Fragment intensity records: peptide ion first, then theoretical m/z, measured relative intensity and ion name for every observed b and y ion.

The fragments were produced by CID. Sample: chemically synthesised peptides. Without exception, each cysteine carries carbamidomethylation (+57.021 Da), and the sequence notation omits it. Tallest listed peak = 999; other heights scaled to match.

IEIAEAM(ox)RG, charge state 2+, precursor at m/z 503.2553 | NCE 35
1. 232.140(20) = y2
2. 243.134(589) = b2
3. 325.650(10) = y6^2+
4. 356.218(180) = b3
5. 379.176(90) = y3
6. 382.192(310) = y7^2+
7. 427.255(130) = b4
8. 446.713(190) = y8^2+
9. 450.213(240) = y4
10. 465.739(200) = b8^2+
11. 556.298(130) = b5
12. 579.255(320) = y5
13. 627.335(50) = b6
14. 650.293(569) = y6
15. 763.377(999) = y7
16. 774.370(30) = b7
17. 892.419(40) = y8

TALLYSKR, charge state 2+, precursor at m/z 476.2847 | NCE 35
1. 173.092(220) = b2
2. 175.119(80) = y1
3. 277.158(40) = y4^2+
4. 286.176(380) = b3
5. 303.214(40) = y2
6. 333.700(110) = y5^2+
7. 390.246(999) = y3
8. 399.260(90) = b4
9. 425.761(180) = y7^2+
10. 553.309(949) = y4
11. 562.324(30) = b5
12. 649.356(20) = b6
13. 666.393(629) = y5
14. 777.451(10) = b7
15. 779.477(300) = y6

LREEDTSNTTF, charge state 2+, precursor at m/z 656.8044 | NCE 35
1. 267.134(263) = y2
2. 270.192(63) = b2
3. 322.156(21) = b5^2+
4. 368.182(74) = y3
5. 372.680(21) = b6^2+
6. 399.235(116) = b3
7. 416.196(32) = b7^2+
8. 473.217(32) = b8^2+
9. 482.225(95) = y4
10. 523.741(137) = b9^2+
11. 528.278(74) = b4
12. 569.257(95) = y5
13. 574.265(999) = b10^2+
14. 600.262(21) = y10^2+
15. 643.305(158) = b5
16. 670.304(42) = y6
17. 744.352(158) = b6
18. 785.331(21) = y7
19. 831.384(95) = b7
20. 914.374(21) = y8
21. 945.427(200) = b8
22. 1043.416(42) = y9
23. 1046.475(558) = b9
24. 1147.523(147) = b10

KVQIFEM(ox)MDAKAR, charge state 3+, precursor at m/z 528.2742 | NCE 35
1. 223.148(135) = y4^2+
2. 228.171(77) = b2
3. 246.156(77) = y2
4. 280.661(38) = y5^2+
5. 346.181(38) = y6^2+
6. 356.229(58) = b3
7. 374.251(77) = y3
8. 419.699(230) = y7^2+
9. 445.288(173) = y4
10. 446.733(96) = b7^2+
11. 469.313(96) = b4
12. 484.220(96) = y8^2+
13. 557.755(154) = y9^2+
14. 560.315(211) = y5
15. 614.297(346) = y10^2+
16. 616.382(58) = b5
17. 669.333(423) = b11^2+
18. 678.326(672) = y11^2+
19. 691.356(135) = y6
20. 704.852(19) = b12^2+
21. 727.860(999) = y12^2+
22. 745.424(135) = b6
23. 838.391(38) = y7
24. 892.460(58) = b7
25. 967.434(19) = y8
26. 1114.502(38) = y9
27. 1138.527(58) = b9

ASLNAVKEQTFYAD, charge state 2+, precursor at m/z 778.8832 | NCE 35
1. 368.145(92) = y3
2. 386.203(92) = b4
3. 457.241(166) = b5
4. 521.780(130) = b10^2+
5. 556.309(462) = b6
6. 616.261(426) = y5
7. 643.307(37) = y11^2+
8. 684.404(148) = b7
9. 699.849(74) = y12^2+
10. 712.364(19) = b13^2+
11. 743.365(37) = y13^2+
12. 744.320(166) = y6
13. 813.446(240) = b8
14. 873.362(166) = y7
15. 941.505(999) = b9
16. 1001.457(703) = y8
17. 1100.526(351) = y9
18. 1171.563(130) = y10
19. 1285.606(74) = y11

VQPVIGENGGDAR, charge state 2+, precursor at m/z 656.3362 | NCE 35
1. 228.134(140) = b2
2. 246.156(40) = y2
3. 424.255(20) = b4
4. 475.226(20) = y5
5. 537.340(110) = b5
6. 542.773(999) = y11^2+
7. 589.269(20) = y6
8. 594.361(20) = b6
9. 718.311(20) = y7
10. 723.404(20) = b7
11. 775.333(170) = y8
12. 837.446(20) = b8
13. 888.417(80) = y9
14. 1066.516(30) = b11
15. 1084.538(659) = y11

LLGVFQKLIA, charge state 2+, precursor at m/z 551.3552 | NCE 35
1. 203.139(90) = y2
2. 227.175(90) = b2
3. 284.197(50) = b3
4. 383.265(140) = b4
5. 393.747(30) = b7^2+
6. 438.271(50) = y8^2+
7. 444.318(50) = y4
8. 450.289(919) = b8^2+
9. 494.813(70) = y9^2+
10. 506.831(939) = b9^2+
11. 530.334(100) = b5
12. 572.377(60) = y5
13. 658.392(120) = b6
14. 719.445(320) = y6
15. 786.487(110) = b7
16. 818.513(20) = y7
17. 875.535(270) = y8
18. 899.571(999) = b8
19. 1012.655(40) = b9

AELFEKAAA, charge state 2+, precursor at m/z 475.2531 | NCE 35
1. 161.092(60) = y2
2. 201.087(569) = b2
3. 232.129(10) = y3
4. 245.137(80) = y5^2+
5. 314.171(360) = b3
6. 318.671(10) = y6^2+
7. 359.692(30) = b6^2+
8. 360.224(130) = y4
9. 375.213(450) = y7^2+
10. 395.211(90) = b7^2+
11. 430.729(909) = b8^2+
12. 439.735(60) = y8^2+
13. 461.239(250) = b4
14. 489.267(380) = y5
15. 590.282(110) = b5
16. 636.335(769) = y6
17. 718.377(40) = b6
18. 749.419(999) = y7
19. 789.414(260) = b7
20. 860.451(350) = b8
21. 878.462(10) = y8

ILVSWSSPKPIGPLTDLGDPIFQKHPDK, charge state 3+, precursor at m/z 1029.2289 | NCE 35
1. 326.244(10) = b3
2. 359.193(187) = y3
3. 413.276(10) = b4
4. 450.240(31) = y7^2+
5. 496.251(156) = y4
6. 506.782(42) = y8^2+
7. 555.309(999) = y9^2+
8. 599.355(42) = b5
9. 612.822(83) = y10^2+
10. 624.346(83) = y5
11. 641.333(62) = y11^2+
12. 686.387(114) = b6
13. 697.875(302) = y12^2+
14. 738.435(73) = b14^2+
15. 752.405(125) = y6
16. 755.388(73) = y13^2+
17. 773.419(73) = b7
18. 788.958(31) = b15^2+
19. 805.912(146) = y14^2+
20. 846.472(62) = b16^2+
21. 862.454(177) = y15^2+
22. 870.472(52) = b8
23. 899.473(385) = y7
24. 903.014(94) = b17^2+
25. 910.981(114) = y16^2+
26. 931.525(135) = b18^2+
27. 939.491(229) = y17^2+
28. 989.038(125) = b19^2+
29. 996.033(135) = y18^2+
30. 998.567(333) = b9
31. 1012.557(187) = y8
32. 1037.565(42) = b20^2+
33. 1044.560(125) = y19^2+
34. 1095.620(94) = b10
35. 1108.607(125) = y20^2+
36. 1109.610(759) = y9
37. 1157.134(583) = y21^2+
38. 1167.641(42) = b22^2+
39. 1200.650(427) = y22^2+
40. 1208.704(239) = b11
41. 1224.637(146) = y10
42. 1231.670(31) = b23^2+
43. 1244.166(510) = y23^2+
44. 1265.725(94) = b12
45. 1281.659(270) = y11
46. 1295.718(73) = b24^2+
47. 1337.205(114) = y24^2+
48. 1362.778(52) = b13
49. 1364.247(114) = b25^2+
50. 1380.721(343) = y25^2+
51. 1394.743(250) = y12
52. 1412.773(31) = b26^2+
53. 1475.862(73) = b14
54. 1509.770(21) = y13
55. 1576.910(21) = b15
56. 1691.937(94) = b16
57. 1805.021(42) = b17
58. 1877.976(10) = y17
59. 1977.069(229) = b19

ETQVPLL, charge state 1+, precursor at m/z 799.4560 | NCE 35
1. 342.239(959) = y3
2. 359.156(210) = b3
3. 441.307(170) = y4
4. 458.225(999) = b4
5. 555.277(90) = b5
6. 569.366(50) = y5
7. 668.361(340) = b6
8. 670.413(10) = y6

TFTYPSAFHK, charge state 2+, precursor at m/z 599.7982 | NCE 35
1. 249.123(170) = b2
2. 284.172(50) = y2
3. 295.158(10) = y5^2+
4. 343.685(50) = y6^2+
5. 350.171(120) = b3
6. 425.216(20) = y7^2+
7. 431.240(20) = y3
8. 475.740(999) = y8^2+
9. 502.277(20) = y4
10. 513.234(100) = b4
11. 549.274(60) = y9^2+
12. 589.309(569) = y5
13. 610.287(320) = b5
14. 686.362(999) = y6
15. 768.356(10) = b7
16. 849.425(290) = y7
17. 915.425(30) = b8
18. 950.473(649) = y8
19. 1052.484(70) = b9
20. 1097.542(30) = y9

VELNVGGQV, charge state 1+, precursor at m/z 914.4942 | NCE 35
1. 342.202(87) = b3
2. 360.188(37) = y4
3. 456.245(250) = b4
4. 459.256(262) = y5
5. 555.314(624) = b5
6. 573.299(237) = y6
7. 612.335(125) = b6
8. 669.357(187) = b7
9. 686.383(487) = y7
10. 797.415(999) = b8
11. 815.426(62) = y8

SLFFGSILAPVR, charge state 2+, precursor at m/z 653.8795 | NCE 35
1. 201.123(21) = b2
2. 348.192(94) = b3
3. 371.240(635) = y3
4. 442.277(999) = y4
5. 495.260(73) = b4
6. 552.282(62) = b5
7. 553.821(281) = y10^2+
8. 555.361(749) = y5
9. 610.364(10) = y11^2+
10. 639.314(62) = b6
11. 668.445(125) = y6
12. 752.398(219) = b7
13. 755.477(104) = y7
14. 812.499(250) = y8
15. 865.482(479) = b8
16. 936.519(312) = b9
17. 959.567(166) = y9
18. 1106.636(42) = y10
19. 1132.640(21) = b11